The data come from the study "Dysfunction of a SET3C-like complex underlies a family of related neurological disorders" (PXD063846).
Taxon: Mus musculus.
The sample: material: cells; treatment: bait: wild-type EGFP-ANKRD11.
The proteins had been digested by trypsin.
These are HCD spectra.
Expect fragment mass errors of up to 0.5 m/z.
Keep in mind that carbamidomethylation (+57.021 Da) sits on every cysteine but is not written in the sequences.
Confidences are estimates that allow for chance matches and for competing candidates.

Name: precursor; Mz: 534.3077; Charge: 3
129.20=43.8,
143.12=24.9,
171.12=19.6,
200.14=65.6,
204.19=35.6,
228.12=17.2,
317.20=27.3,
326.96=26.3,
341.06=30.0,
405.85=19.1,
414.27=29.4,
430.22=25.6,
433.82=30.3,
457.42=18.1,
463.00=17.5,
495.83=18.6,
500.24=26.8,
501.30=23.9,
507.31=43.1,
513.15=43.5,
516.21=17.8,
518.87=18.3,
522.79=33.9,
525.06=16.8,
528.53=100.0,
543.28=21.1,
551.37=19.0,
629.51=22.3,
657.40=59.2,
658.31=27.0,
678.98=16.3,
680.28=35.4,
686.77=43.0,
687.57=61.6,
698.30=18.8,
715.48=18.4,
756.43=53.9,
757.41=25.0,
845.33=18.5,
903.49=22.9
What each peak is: 204.19: y2+, 317.20: y3+, 430.22: y4+, 543.28: y5+, 657.40: y6+, 756.43: y7+, 903.49: y8+, 551.37: y10++, 687.57: y13++, 228.12: b2+, 500.24: b5+, 698.30: b7+, 845.33: b8+, 414.27: b8-H2O++, 200.14: a2+, 528.53: p-H2O+++, 658.31: y6+ M+1, 757.41: y7+ M+1
Candidates, best first:
1) KVANSPTM[Oxidation]VNLLLGK - secure, 99%
Modifications: oxidation on M8
Formula: C70H125N19O21S
Theoretical neutral mass: 1599.9018 Da
Share of listed intensity explained: 53%
Cleavages seen: 9 of 14
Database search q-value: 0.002
Species: Mus musculus
Measured neutral mass: 1599.901 Da
Order not shown by the fragments: K1-V2, A3-S5, P6-T7, G14-K15